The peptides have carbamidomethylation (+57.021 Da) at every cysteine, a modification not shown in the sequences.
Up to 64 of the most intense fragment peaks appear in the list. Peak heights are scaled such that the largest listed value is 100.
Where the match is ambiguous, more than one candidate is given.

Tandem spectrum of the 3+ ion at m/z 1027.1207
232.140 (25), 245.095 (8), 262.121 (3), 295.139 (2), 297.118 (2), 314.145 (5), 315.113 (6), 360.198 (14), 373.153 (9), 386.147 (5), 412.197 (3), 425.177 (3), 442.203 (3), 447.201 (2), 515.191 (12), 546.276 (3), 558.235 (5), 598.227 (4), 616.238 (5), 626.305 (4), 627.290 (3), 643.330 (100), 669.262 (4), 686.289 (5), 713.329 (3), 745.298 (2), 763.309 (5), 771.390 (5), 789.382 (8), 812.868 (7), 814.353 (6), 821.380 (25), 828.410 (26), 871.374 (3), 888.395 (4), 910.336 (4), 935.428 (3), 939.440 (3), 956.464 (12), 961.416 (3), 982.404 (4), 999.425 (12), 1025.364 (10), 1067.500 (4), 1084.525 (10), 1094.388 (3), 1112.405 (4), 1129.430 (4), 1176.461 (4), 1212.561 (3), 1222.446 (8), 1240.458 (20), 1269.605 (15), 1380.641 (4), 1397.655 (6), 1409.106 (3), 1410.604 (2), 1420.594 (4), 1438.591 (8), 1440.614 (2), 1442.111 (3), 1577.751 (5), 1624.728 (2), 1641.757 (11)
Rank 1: VVPGCAETFM(ox)DSQPM(ox)QGQQQGQPWQGR
Assignment confidence: 90%
Chemical formula: C128H195N39O44S3
Precursor error: +0.7 ppm
Intensity explained: 73%
Backbone bonds with an ion: 12 of 26
Peak annotations:
| m/z | ion |
|---|---|
| 232.140 | y2 |
| 245.095 | int(PM(ox)) |
| 314.145 | int(QGQ) |
| 315.113 | int(PGC) |
| 360.198 | y3 |
| 373.153 | int(QPM(ox)) |
| 386.147 | int(PGCA) |
| 412.197 | int(QPW) |
| 442.203 | int(QGQQ) |
| 515.191 | int(PGCAE) |
| 546.276 | y4 |
| 558.235 | int(PM(ox)QGQ) |
| 616.238 | int(PGCAET) |
| 626.305 | y5-NH3 |
| 643.330 | y5 |
| 686.289 | int(PM(ox)QGQQ) |
| 713.329 | b7 |
| 771.390 | y6 |
| 789.382 | y14-CH4SO 2+ |
| 812.868 | y14-NH3 2+ |
| 821.380 | y14 2+ |
| 828.410 | y7 |
| 939.440 | y8-NH3 |
| 956.464 | y8 |
| 1067.500 | y9-NH3 |
| 1084.525 | y9 |
| 1269.605 | y11 |
| 1380.641 | y12-NH3 |
| 1397.655 | y12 |
| 1410.604 | a13 |
| 1420.594 | b13-H2O |
| 1438.591 | b13 |
| 1577.751 | y14-CH4SO |
| 1624.728 | y14-NH3 |
| 1641.757 | y14 |

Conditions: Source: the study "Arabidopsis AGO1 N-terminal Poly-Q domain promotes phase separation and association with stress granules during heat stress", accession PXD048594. The sample under study is from Arabidopsis thaliana. Enzymatic digestion was performed using trypsin. Mass spectrometer: Q Exactive Plus.